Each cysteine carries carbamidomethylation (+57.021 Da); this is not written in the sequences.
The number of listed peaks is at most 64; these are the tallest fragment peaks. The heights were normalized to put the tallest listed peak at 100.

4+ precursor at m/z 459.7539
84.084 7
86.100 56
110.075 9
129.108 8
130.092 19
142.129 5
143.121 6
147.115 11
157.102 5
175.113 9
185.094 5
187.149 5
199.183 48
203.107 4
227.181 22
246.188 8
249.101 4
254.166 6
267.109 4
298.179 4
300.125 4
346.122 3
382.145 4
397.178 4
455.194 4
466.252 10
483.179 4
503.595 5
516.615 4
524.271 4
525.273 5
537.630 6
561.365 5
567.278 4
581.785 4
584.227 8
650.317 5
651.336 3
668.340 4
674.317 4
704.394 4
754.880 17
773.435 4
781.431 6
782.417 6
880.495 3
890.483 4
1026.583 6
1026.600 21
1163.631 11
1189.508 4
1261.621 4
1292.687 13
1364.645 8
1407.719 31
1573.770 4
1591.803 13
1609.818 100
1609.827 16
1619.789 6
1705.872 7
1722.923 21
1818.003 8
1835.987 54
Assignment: IITTDEHPRPDTTLVK
Confidence in the match: firm, 99%
Precursor mass error: +4.1 ppm
Matched intensity: 53%
Cleavages seen: 10 of 15
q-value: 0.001
Protein match: Acetyl-CoA acetyltransferase, cytosolic (MS3_01542, A0A094ZFX3)
Observed mass: 1834.986 Da
Peak annotations: y1+ = 147.12; a2+ = 199.18; EH internal = 267.11; TDE internal = 346.12; y13+++ = 503.60; y5+ = 561.37; PRPDTT internal = 668.34; y13++ = 754.88; y7+ = 773.44; y9+ = 1026.60; y10+ = 1163.63; y11+ = 1292.69; y12+ = 1407.72; b14-NH3+ = 1573.77; y14-H2O+ = 1591.80; y14+ = 1609.82; y15-NH3+ = 1705.87; y15+ = 1722.92; prec+ = 1835.99

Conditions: This one is from Schistosoma haematobium. Sample conditions: run type: fraction series; strain: Egyptian strain; extract: OFFGEL fraction, trypsin digest; fraction: 9. The digestion used trypsin. Which instrument? TripleTOF 5600.